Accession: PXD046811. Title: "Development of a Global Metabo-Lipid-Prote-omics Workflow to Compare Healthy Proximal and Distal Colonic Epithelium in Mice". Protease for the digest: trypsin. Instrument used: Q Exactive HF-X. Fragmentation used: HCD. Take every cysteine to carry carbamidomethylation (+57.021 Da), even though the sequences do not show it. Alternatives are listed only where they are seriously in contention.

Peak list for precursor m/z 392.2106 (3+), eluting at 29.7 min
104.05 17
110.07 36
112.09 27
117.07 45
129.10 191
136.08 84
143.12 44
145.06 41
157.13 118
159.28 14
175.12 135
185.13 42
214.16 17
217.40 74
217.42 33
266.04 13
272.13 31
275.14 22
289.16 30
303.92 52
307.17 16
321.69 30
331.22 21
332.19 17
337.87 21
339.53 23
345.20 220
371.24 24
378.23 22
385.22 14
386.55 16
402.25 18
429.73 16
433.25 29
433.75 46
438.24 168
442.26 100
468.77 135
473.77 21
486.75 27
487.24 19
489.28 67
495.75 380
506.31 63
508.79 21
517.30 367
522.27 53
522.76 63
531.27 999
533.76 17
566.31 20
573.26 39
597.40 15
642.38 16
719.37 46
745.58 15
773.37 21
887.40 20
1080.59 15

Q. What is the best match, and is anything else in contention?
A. LADRTESLNR - 99%

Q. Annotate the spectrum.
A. 112.09: immonium R-17, 157.13: a2, 175.12: y1, 185.13: b2, 272.13: y2-17, 289.16: y2, 385.22: y3-17, 402.25: y3, 429.73: y7-17^2, 438.24: y7^2, 486.75: y8-18^2, 487.24: y8-17^2, 489.28: y4, 495.75: y8^2, 522.27: y9-18^2, 522.76: y9-17^2, 531.27: y9^2, 719.37: y6, 773.37: b7

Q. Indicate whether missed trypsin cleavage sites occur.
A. Total missed: 1 (after R4).

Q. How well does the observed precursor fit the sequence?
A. By calculation the m/z is 392.2107, which means an error of -0.2 ppm.

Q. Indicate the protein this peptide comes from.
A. Lymphocyte-specific protein 1 (Lsp1, P19973), residues 189 to 198.

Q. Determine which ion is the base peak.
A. The ion y9^2 gives the peak at m/z 531.27; it corresponds to the last 9 residues (ADRTESLNR), charge 2+.